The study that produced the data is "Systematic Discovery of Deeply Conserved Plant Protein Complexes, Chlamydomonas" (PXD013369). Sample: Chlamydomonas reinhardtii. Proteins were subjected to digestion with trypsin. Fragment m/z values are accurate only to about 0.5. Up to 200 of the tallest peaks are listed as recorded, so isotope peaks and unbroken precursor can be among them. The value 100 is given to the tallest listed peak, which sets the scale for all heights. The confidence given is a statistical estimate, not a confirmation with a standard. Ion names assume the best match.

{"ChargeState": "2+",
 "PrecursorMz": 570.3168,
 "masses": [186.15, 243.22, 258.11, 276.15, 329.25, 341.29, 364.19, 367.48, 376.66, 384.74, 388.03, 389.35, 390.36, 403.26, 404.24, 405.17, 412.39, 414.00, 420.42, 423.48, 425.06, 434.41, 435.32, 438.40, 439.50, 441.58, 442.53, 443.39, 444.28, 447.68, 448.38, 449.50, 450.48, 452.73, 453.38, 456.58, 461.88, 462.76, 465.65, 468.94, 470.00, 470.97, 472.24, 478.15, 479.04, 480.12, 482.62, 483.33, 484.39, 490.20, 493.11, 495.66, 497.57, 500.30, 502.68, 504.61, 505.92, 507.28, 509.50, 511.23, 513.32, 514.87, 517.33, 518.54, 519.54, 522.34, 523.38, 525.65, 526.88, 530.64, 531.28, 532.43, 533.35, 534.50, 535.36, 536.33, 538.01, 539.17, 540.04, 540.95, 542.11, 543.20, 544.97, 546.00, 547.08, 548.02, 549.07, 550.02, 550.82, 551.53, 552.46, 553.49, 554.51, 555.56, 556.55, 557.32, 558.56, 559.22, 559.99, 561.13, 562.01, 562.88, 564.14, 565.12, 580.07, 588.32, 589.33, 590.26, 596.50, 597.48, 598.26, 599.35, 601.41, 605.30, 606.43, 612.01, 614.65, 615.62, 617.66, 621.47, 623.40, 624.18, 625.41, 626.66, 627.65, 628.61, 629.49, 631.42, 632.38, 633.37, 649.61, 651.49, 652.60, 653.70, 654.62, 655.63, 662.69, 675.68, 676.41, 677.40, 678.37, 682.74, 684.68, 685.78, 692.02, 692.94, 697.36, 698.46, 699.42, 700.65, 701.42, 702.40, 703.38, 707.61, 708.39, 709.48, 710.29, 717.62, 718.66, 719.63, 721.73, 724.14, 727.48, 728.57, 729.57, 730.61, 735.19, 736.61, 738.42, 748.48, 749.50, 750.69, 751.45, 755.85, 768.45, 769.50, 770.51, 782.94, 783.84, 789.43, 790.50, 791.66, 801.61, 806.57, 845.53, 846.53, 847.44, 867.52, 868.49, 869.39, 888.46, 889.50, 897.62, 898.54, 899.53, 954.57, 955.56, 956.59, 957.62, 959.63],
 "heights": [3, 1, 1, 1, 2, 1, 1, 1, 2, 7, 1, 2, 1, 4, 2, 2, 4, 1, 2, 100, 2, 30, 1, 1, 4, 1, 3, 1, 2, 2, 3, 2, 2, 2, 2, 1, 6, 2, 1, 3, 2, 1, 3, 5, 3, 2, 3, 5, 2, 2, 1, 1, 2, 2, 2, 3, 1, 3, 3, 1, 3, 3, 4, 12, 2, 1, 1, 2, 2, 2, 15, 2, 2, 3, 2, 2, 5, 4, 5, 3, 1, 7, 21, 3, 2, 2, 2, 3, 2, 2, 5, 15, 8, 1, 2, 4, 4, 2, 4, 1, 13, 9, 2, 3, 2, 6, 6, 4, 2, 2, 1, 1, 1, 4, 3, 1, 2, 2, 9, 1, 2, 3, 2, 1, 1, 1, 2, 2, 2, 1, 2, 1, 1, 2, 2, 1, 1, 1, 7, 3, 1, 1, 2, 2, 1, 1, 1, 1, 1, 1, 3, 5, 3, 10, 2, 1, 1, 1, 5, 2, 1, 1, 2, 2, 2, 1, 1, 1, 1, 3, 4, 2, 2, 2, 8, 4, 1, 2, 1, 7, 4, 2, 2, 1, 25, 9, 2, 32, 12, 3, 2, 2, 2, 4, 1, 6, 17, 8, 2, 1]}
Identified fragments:
ion	m/z
y3 +PMR	403.26
y4 +N	517.33
y5 +A	588.32
y6 +I	701.42
y9 +GPV	954.57
b2 +GK	186.15
b6	552.46
Leading candidate: GKGPVIANPMR
Posterior probability: 90%
Chemical formula: C49H86N16O13S
Error: -7.9 ppm
Source protein: Uroporphyrinogen decarboxylase (CHLRE_02g073700v5, A8I9S9)
Residues: 128-138
Organism: Chlamydomonas reinhardtii
Observed mass: 1138.619 Da